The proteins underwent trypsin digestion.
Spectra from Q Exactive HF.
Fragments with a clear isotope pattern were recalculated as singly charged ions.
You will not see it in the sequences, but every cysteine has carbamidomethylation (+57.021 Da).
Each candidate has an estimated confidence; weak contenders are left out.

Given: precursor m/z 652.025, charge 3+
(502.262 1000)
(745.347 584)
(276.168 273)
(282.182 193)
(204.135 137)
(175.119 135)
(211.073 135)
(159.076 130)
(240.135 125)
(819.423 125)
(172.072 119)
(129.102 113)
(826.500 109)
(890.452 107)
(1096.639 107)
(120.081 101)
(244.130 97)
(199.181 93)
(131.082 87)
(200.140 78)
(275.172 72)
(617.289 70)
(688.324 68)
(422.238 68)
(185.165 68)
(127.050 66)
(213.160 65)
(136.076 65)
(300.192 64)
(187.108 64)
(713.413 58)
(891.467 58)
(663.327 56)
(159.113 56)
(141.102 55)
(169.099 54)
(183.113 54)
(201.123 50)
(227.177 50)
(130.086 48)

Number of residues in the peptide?
Length: 19 residues.

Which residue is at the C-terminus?
Arginine, i.e. R.

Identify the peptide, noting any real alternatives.
ASVN(deam)KVILVGNLGADPETR - strong

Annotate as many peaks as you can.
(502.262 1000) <y4>
(745.347 584) <y7>
(276.168 273) <y2>
(282.182 193) <?>
(204.135 137) <?>
(175.119 135) <y1>
(211.073 135) <?>
(159.076 130) <b2>
(240.135 125) <b3-H2O>
(819.423 125) <?>
(172.072 119) <int. GN>
(129.102 113) <?>
(826.500 109) <b8>
(890.452 107) <?>
(1096.639 107) <b11>
(120.081 101) <?>
(244.130 97) <int. N(deam)K>
(199.181 93) <int. IL-CO>
(131.082 87) <a2>
(200.140 78) <?>
(275.172 72) <?>
(617.289 70) <y5>
(688.324 68) <y6>
(422.238 68) <?>
(185.165 68) <int. VI-CO>
(127.050 66) <?>
(213.160 65) <int. VI>
(136.076 65) <?>
(300.192 64) <?>
(187.108 64) <int. SV>
(713.413 58) <b7>
(891.467 58) <?>
(663.327 56) <?>
(159.113 56) <int. SV-CO>
(141.102 55) <?>
(169.099 54) <int. SV-H2O>
(183.113 54) <?>
(201.123 50) <?>
(227.177 50) <int. IL>
(130.086 48) <?>

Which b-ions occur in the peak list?
b2, b7, b8 and b11.